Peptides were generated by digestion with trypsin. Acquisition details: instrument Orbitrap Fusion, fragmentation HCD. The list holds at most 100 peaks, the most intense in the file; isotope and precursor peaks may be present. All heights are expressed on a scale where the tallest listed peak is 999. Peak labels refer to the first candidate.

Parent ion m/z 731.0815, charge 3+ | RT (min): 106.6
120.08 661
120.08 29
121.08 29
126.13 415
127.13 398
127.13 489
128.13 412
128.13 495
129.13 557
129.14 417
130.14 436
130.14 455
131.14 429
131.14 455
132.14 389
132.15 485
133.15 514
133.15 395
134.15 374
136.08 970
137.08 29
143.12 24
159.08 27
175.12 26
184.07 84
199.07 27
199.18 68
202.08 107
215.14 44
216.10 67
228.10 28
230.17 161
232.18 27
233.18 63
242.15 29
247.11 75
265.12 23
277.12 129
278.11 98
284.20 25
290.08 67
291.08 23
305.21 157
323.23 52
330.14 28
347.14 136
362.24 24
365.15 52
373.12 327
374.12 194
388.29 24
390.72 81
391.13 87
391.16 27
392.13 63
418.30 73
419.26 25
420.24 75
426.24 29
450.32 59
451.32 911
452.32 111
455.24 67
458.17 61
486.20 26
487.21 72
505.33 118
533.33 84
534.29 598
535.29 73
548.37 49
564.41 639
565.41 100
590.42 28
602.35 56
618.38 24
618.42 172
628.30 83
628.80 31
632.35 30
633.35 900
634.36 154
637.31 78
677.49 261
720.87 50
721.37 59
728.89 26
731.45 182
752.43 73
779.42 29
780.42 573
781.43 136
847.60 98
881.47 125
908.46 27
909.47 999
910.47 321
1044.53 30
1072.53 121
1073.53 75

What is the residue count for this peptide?
15 residues in total.

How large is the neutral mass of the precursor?
(m/z − 1.00728) × 3 = 2190.223 Da.

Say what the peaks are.
451.32: y1 | 564.41: y2 | 677.49: y3 | 847.60: y5 | 362.24: b1 | 419.26: b2 | 534.29: b3 | 633.35: b4 | 780.42: b5 | 909.47: b6 | 1072.53: b7 | 752.43: a5 | 881.47: a6 | 1044.53: a7 | 159.08: int SA | 184.07: int NS-18 | 202.08: int NS | 216.10: int SAG | 242.15: int AGL | 277.12: int FE | 278.11: int YN | 284.20: int GLL | 330.14: int NSAG | 347.14: int YNS-18 | 365.15: int YNS | 120.08: imm. F | 136.08: imm. Y | 305.21: tag ion | 126.13: tag reporter | 127.13: tag reporter | 127.13: tag reporter | 128.13: tag reporter | 128.13: tag reporter | 129.13: tag reporter | 129.14: tag reporter | 130.14: tag reporter | 130.14: tag reporter | 131.14: tag reporter | 131.14: tag reporter | 132.14: tag reporter | 132.15: tag reporter | 133.15: tag reporter | 133.15: tag reporter | 134.15: tag reporter | 121.08: imm. F M+1 | 137.08: imm. Y M+1 | 452.32: y1 M+1 | 535.29: b3 M+1 | 565.41: y2 M+1 | 634.36: b4 M+1 | 781.43: b5 M+1 | 910.47: b6 M+1 | 1073.53: b7 M+1

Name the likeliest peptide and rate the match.
1. [+304.2071]-GGDVFEYNSAGLLIK[+304.2071] (near certain, 99%)

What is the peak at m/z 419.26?
mz=419.26; ion=b2; description=the first 2 residues (GG), charge 1+